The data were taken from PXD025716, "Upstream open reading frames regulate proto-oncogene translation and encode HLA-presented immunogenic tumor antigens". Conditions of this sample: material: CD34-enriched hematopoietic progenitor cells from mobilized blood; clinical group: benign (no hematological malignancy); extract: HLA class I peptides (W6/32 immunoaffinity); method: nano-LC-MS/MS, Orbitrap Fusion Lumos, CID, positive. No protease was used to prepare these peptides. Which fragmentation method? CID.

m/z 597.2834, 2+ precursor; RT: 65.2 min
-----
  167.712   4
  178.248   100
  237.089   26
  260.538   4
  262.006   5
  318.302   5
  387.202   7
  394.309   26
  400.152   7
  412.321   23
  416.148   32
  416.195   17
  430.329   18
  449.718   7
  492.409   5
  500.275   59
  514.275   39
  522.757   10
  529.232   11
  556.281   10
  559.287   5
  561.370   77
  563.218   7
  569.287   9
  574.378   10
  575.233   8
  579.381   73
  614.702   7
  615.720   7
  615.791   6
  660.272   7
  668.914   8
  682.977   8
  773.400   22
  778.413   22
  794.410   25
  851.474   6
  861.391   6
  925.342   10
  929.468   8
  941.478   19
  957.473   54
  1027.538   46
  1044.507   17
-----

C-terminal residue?
M, that is, methionine.

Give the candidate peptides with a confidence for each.
KYLEM(+15.99)IYSM (98%)

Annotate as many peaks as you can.
y2 = 237.089, y3 = 400.152, y5 = 660.272, b6 = 794.410, b7 = 957.473, b8 = 1044.507, b8²⁺ = 522.757

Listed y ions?
y2, y3 and y5.

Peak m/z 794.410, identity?
m/z: 794.410 | Ion: b6 | Description: the first 6 residues (KYLEMI), charge 1+

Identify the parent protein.
Importin-7 (IPO7, O95373), residues 713 to 721.